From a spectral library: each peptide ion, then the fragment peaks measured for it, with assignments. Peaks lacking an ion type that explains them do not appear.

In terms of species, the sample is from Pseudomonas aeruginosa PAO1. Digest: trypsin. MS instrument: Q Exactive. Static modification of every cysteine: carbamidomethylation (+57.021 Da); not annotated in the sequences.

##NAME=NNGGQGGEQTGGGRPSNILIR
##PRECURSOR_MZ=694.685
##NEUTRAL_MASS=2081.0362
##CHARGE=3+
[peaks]
* 175.118   226 "y1"
* 212.066   346 "b2-NH3"
* 229.092   403 "b2"
* 269.087   92 "b3-NH3"
* 343.136   72 "b4"
* 570.332   244 "y11^2+"
* 620.857   133 "y12^2+"
* 684.887   130 "y13^2+"
* 749.411   92 "y14^2+"
* 777.923   218 "y15^2+"
* 778.423   267 "y15^2+ isotope"
* 806.431   925 "y16^2+"
* 861.949   122 "y17-NH3^2+"
* 870.455   427 "y17^2+"
* 898.969   421 "y18^2+"
* 927.483   501 "y19^2+"
* 927.979   999 "y19^2+ isotope"
Estimated confidence: 99%

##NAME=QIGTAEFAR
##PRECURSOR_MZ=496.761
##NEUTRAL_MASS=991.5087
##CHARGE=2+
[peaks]
* 155.081   57 "int(TA-H2O)"
* 158.092   60 "y1-NH3"
* 171.112   247 "int(IG)"
* 173.092   29 "int(TA)"
* 175.119   314 "y1"
* 201.087   52 "int(AE)"
* 214.155   292 "a2"
* 224.139   58 "b2-H2O"
* 225.124   75 "b2-NH3"
* 229.129   47 "y2-NH3"
* 242.149   61 "b2"
* 246.157   40 "y2"
* 297.155   139 "y5^2+"
* 339.165   38 "y6-NH3^2+"
* 367.186   43 "y7-H2O^2+"
* 383.192   50 "b4-NH3"
* 393.225   238 "y3"
* 487.754   172 "precursor-H2O^2+"
* 522.265   243 "y4"
* 593.299   346 "y5"
* 694.349   56 "y6"
* 733.360   63 "y7-H2O"
* 751.370   999 "y7"
Estimated confidence: 99%

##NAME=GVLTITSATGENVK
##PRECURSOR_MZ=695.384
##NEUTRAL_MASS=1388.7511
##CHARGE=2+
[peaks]
* 157.097   272 "b2"
* 187.144   246 "int(LT-CO)"
* 197.127   120 "int(LT-H2O)"
* 215.139   274 "int(LT)"
* 270.181   192 "b3"
* 353.217   421 "b4-H2O"
* 360.224   173 "y3"
* 371.228   231 "b4"
* 400.182   43 "int(GENV)"
* 489.263   48 "y4"
* 546.285   158 "y5"
* 647.332   152 "y6"
* 718.372   186 "y7"
* 805.405   370 "y8"
* 906.448   999 "y9"
* 1019.541   266 "y10"
* 1120.581   214 "y11"
Estimated confidence: 99%